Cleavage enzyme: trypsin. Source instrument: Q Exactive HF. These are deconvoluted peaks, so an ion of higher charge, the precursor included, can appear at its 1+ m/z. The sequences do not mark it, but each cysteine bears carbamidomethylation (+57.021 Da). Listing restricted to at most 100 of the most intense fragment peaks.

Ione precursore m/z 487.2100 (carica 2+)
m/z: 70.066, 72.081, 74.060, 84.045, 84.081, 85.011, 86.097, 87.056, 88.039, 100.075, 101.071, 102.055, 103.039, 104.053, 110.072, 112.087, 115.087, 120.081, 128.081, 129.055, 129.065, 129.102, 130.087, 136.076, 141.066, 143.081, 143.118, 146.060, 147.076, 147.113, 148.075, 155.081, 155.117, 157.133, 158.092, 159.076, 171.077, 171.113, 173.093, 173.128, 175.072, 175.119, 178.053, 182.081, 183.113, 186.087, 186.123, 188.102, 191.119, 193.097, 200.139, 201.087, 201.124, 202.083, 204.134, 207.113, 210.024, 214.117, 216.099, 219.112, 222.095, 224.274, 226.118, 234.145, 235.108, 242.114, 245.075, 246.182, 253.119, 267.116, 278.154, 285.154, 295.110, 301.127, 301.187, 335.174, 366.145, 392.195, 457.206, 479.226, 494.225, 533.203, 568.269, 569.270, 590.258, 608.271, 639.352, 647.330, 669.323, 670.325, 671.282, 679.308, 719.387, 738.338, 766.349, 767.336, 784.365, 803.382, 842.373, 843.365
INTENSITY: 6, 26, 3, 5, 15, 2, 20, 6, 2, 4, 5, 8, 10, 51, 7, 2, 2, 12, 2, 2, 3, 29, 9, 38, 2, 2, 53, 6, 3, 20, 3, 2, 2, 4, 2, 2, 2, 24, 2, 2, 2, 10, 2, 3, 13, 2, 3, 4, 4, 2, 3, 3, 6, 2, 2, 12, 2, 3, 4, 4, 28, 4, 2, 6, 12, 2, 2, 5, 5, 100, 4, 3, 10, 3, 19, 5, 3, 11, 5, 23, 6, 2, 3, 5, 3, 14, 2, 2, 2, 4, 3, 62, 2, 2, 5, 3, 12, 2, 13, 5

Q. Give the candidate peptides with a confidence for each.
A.
#1 MYAESGGMK [0.99]

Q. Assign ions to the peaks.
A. 84.045 is immonium E-H2O; 84.081 is immonium K-NH3; 102.055 is immonium E; 104.053 is immonium M; 129.102 is y1-H2O+; 130.087 is y1-NH3+; 136.076 is immonium Y; 147.113 is y1+; 173.093 is AE-CO internal; 201.087 is AE internal; 202.083 is SGG internal; 207.113 is YA-CO internal; 235.108 is YA internal; 267.116 is a2+; 278.154 is y2+; 295.110 is b2+; 335.174 is y3+; 366.145 is b3+; 392.195 is y4+; 479.226 is y5+; 590.258 is y6-H2O+; 608.271 is y6+; 679.308 is y7+; 842.373 is y8+

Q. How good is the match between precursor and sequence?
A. Expected m/z 487.2095; deviation +1.0 ppm.